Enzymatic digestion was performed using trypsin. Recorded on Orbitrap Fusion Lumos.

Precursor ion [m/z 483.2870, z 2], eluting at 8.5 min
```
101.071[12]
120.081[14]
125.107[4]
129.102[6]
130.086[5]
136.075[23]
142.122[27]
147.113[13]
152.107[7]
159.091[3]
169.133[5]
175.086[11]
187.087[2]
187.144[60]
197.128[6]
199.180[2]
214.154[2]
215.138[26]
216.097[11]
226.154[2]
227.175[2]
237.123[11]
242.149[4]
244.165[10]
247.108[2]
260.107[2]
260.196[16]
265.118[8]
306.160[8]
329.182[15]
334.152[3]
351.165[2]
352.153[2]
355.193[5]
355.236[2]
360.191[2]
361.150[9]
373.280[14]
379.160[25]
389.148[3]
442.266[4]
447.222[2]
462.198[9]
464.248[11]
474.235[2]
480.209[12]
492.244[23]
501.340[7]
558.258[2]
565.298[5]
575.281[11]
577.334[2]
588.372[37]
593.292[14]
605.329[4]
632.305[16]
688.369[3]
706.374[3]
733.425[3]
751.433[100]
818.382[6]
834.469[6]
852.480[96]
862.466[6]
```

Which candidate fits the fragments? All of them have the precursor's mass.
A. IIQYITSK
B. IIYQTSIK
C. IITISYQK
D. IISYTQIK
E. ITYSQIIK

E
A count of matched b and y ions gives 4 for A, 5 for B, 3 for C, 5 for D and 10 for E.

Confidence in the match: confident, 99%
Labelled peaks:
Q immonium 101.071
y1-H2O 129.102
y1-NH3 130.086
Y immonium 136.075
y1 147.113
a2 187.144
b2-H2O 197.128
int(II-CO) 199.180
int(QI-CO) 214.154
b2 215.138
int(SQ) 216.097
int(II) 227.175
int(TY-CO) 237.123
int(QI) 242.149
int(TY-H2O) 247.108
y2 260.196
int(TY) 265.118
int(SQI) 329.182
int(QII) 355.236
b3-H2O 360.191
int(YSQ-H2O) 361.150
y3 373.280
int(YSQ) 379.160
int(SQII) 442.266
b4-H2O 447.222
int(TYSQ) 480.209
int(YSQI) 492.244
y4 501.340
a5 565.298
b5-H2O 575.281
y5 588.372
b5 593.292
b6-H2O 688.369
b6 706.374
y6-H2O 733.425
y6 751.433
y7-H2O 834.469
y7 852.480